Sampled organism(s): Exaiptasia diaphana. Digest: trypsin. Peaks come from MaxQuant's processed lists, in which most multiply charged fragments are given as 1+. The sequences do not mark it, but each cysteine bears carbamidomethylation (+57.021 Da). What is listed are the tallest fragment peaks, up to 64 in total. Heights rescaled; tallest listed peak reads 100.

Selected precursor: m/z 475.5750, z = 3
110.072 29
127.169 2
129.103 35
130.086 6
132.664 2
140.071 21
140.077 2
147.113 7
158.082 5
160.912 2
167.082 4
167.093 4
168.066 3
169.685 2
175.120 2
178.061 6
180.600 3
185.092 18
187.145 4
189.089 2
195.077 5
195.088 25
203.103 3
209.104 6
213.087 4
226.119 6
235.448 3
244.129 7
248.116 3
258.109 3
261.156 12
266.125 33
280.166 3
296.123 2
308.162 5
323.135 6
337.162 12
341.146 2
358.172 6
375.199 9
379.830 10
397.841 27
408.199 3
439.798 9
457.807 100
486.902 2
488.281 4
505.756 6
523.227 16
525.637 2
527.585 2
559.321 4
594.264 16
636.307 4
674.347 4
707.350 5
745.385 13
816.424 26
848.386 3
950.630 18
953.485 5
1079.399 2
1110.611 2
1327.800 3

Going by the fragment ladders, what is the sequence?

The precursor at m/z 475.5750 with charge 3+ has a neutral mass of 1423.703 Da.

y series read C-terminus first; origin at water plus a proton (19.018):
y1 147.113: +128.095 = K
y2 261.156: +114.043 = N
y3 375.199: +114.043 = N
y4 488.281: +113.082 = L/I
y5 559.321: +71.040 = A
y6 674.347: +115.026 = D
y7 745.385: +71.038 = A
y8 816.424: +71.039 = A
y9 953.485: +137.061 = H
Whole peptide (MH+) minus the last y ion: 471.23 = a gap of unknown composition

Sequence with mass gaps: {471.23}HAADALNNK. Read L as L or I.

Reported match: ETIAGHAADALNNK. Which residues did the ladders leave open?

471.23 Da is ETIAG, whose residues add up to 471.233.
Its calculated mass is 1423.706 Da, and the precursor gives 1423.703.

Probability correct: 0.99
Peak assignments: Imm-H 110.072, y1-H2O 129.103, y1-NH3 130.086, y1 147.113, a2 203.103, b2-H2O 213.087, y2-NH3 244.129, internal AAD 258.109, y2 261.156, internal AGH 266.125, y5^2+ 280.166, internal AGHA 337.162, y3-NH3 358.172, y3 375.199, y4 488.281, y10^2+ 505.756, y5 559.321, y6 674.347, y7 745.385, y8 816.424, b9-H2O 848.386, y9 953.485